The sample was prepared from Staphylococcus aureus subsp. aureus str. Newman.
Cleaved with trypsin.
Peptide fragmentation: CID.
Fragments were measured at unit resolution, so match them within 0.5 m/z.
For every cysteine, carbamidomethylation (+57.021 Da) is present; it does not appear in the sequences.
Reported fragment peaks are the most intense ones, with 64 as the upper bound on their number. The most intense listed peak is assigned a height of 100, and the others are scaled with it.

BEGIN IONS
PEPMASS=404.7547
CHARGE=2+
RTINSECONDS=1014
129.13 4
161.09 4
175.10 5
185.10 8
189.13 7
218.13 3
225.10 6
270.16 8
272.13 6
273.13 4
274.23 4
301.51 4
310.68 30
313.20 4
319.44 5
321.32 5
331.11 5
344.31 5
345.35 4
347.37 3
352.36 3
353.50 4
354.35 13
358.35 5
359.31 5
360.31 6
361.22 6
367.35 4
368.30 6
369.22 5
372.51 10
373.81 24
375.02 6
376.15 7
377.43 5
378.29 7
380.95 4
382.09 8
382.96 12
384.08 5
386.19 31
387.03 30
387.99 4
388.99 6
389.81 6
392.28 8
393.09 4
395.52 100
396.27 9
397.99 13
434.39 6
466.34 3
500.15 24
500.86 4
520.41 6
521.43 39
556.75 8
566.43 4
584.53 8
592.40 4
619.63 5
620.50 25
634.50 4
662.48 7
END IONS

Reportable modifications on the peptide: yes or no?
Yes. Modification(s): a heavy SILAC label on K6 and a heavy SILAC label on R7.

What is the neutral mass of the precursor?
The expression (m/z − 1.00728) × 2 evaluates to 807.495 Da.

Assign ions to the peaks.
| m/z | ion |
|---|---|
| 185.10 | y1 +R(+10) |
| 321.32 | y2 +K(+8) |
| 434.39 | y3 +L |
| 521.43 | y4 +S |
| 620.50 | y5 +V |
| 310.68 | y5++ |
| 354.35 | y6++ +S |
| 189.13 | b2 +TS |
| 270.16 | b3-H2O |
| 161.09 | a2 |
| 395.52 | p-H2O++ |

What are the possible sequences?
TSVSLK(+8)R(+10)
Est. probability: 99%
Competing matches: nothing close

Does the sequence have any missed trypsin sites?
Missed cleavages: none.

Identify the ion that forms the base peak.
At m/z 395.52: p-H2O++, corresponding to the whole peptide after loss of water.